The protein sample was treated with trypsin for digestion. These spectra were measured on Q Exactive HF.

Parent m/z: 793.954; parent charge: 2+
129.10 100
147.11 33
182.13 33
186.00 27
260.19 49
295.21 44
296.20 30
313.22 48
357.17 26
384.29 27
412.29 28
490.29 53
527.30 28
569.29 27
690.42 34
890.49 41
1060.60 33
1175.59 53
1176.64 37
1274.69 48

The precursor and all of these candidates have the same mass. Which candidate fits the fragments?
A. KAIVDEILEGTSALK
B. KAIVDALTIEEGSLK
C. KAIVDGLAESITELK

C

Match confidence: high
Marked peaks: y1-18 129.10, y1 147.11, b2-18 182.13, y2 260.19, b3-18 295.21, b3-17 296.20, b3 313.22, internal DGLA 357.17, b4 412.29, y4 490.29, y8 890.49, y10 1060.60, y12 1274.69